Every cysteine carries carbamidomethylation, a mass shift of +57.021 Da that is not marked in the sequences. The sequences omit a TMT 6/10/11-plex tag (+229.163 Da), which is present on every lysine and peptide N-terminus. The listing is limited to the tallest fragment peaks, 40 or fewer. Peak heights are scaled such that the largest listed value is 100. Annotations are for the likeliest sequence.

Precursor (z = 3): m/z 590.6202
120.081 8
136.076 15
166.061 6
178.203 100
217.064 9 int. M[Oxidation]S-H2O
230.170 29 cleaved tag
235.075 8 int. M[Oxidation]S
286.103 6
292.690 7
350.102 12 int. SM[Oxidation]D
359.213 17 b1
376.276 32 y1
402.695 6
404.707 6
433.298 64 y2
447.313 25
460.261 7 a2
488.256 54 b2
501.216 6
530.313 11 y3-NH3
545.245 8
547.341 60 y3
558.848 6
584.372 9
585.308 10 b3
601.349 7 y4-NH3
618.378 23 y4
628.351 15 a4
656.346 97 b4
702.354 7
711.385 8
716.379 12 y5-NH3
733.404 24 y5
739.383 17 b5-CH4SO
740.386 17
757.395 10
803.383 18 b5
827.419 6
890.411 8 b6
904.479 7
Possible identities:
1. EEPAM[Oxidation]SM[Oxidation]DANGK, 0.99
Mods: oxidation on M5 and oxidation on M7
Chemical formula: C66[13C]8H122N16[15N]2O27S2
Calculated mass: 1768.8377 Da
Error: +0.6 ppm
Explained intensity: 67%
Backbone bonds with an ion: 11 of 11
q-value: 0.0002

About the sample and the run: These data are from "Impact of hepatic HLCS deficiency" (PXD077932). Source species: Mus musculus. Experimental condition: run type: fraction series; material: liver; genotype: Hlcs floxed; time: 24 h fasted; tmt mix: eGFP-injected control and iCre-injected Hlcs liver knockout; fraction: 2. The digest was prepared with trypsin. The peptide ions were fragmented by HCD; the mass spectrometer was Orbitrap Fusion Lumos.